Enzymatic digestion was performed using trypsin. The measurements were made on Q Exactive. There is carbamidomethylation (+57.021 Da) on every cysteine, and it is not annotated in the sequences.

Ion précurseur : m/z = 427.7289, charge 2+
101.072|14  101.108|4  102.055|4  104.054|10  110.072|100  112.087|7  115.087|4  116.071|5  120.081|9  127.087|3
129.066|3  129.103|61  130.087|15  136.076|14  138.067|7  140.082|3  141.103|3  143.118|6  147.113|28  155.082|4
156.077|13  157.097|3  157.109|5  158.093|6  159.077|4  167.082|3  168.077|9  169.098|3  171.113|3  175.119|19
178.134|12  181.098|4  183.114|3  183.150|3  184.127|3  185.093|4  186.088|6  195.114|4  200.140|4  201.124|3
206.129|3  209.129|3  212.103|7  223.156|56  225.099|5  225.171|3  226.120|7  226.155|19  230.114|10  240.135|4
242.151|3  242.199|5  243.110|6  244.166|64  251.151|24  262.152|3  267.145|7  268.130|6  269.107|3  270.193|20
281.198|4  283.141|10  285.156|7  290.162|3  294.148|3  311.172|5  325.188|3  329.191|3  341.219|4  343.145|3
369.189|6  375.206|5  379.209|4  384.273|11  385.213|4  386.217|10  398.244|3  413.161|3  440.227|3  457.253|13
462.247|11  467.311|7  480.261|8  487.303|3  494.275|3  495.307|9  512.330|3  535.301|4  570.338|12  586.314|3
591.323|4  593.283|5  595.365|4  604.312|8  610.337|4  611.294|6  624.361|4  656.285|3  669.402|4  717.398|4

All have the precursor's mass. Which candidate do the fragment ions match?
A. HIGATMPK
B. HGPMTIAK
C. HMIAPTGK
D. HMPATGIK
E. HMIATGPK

Choose A, HIGATMPK.

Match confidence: secure, 99%
Interpreted peaks:
internal GA-CO 101.07
Imm-K 101.11
Imm-M 104.05
Imm-H 110.07
internal GA 129.07
y1-H2O 129.10
y1-NH3 130.09
internal IG-CO 143.12
y1 147.11
internal IG 171.11
a2 223.16
y2-H2O 226.16
y4-NH3++ 230.11
internal IGA 242.15
y2 244.17
b2 251.15
b3-H2O 290.16
y6-NH3++ 294.15
y3 375.21
b4 379.21
b5-H2O 462.25
b5 480.26
b6-H2O 593.28
y6 604.31
b6 611.29
y7 717.40